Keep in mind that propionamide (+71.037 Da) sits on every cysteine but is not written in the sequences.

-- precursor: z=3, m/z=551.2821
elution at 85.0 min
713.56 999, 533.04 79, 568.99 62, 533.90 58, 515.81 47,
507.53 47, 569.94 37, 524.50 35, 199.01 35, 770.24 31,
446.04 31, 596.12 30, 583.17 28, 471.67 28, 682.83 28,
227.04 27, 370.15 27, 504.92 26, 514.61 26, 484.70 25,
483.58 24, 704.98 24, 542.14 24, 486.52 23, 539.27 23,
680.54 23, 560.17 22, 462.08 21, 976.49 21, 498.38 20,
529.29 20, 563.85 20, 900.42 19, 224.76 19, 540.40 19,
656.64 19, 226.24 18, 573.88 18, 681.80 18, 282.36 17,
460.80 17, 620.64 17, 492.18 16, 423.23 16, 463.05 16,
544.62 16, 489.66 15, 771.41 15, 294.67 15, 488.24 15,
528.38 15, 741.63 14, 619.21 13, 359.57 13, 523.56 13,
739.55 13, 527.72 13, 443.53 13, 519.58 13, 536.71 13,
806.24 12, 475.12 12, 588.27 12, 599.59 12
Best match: LIYRPYYNFM[Oxidation]AGK [80%]; something unlisted [20%]
Assignments: 199.01 a2 | 227.04 b2 | 504.92 y8^2 | 542.14 b8^2 | 568.99 y5 | 713.56 y11^2

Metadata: The sample analysed here came from Desulfovibrio falkowii. Sample conditions: strain: G11 (DSM 7057); material: cells; medium: heterotrophic (acetate/H2/CO2/sulphate); time: late exponential phase. The protease used was trypsin. These are CID spectra acquired on LTQ Orbitrap. Fragment m/z values are accurate only to about 0.5.